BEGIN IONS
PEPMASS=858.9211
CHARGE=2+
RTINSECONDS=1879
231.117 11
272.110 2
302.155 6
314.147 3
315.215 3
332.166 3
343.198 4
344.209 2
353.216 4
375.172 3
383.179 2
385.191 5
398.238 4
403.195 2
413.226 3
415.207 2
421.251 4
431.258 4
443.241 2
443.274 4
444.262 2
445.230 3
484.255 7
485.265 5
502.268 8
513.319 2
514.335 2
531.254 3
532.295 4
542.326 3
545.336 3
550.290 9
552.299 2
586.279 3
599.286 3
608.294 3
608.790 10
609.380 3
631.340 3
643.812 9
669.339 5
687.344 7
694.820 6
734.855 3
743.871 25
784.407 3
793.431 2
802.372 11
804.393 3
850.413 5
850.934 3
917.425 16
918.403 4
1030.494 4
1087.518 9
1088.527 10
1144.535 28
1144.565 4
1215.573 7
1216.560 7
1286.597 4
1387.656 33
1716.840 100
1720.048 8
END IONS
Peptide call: MVVTAAGGIDHDEFVR (secure)
PTMs: none | Formula: C74H117N21O24S | Theoretical neutral mass: 1715.8301 Da | Precursor error: -1.4 ppm | Intensity explained: 72% | Bond coverage: 11 of 15 | Protein: Processing protease (BruAb1_0505, Q57EN8) | Organism: Brucella abortus | Stretches of unproven order: M1-V2, H11-D12, F14-R16
Annotation:
m/z 231.117: b2+
m/z 343.198: internal VTAA
m/z 413.226: b4-H2O+
m/z 421.251: y3+
m/z 484.255: b5-H2O+
m/z 502.268: b5+
m/z 532.295: y4-H2O+
m/z 550.290: y4+
m/z 599.286: y11-H2O++
m/z 608.294: y11++
m/z 643.812: y12++
m/z 669.339: b8-H2O+
m/z 687.344: b8+
m/z 734.855: y14-H2O++
m/z 743.871: y14++
m/z 784.407: y15-H2O++
m/z 802.372: y6+
m/z 850.413: precursor-NH3++
m/z 917.425: y7+
m/z 1030.494: y8+
m/z 1087.518: y9+
m/z 1088.527: y9+ 13C
m/z 1144.535: y10+
m/z 1215.573: y11+
m/z 1286.597: y12+
m/z 1387.656: y13+
m/z 1716.840: precursor+

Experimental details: The sample was sourced from Brucella abortus. Conditions of this sample: material: cell lysate; extract: Strep-tag affinity pull-down of MpcA (MagStrep XT beads). Digest: trypsin. Measured on timsTOF Pro.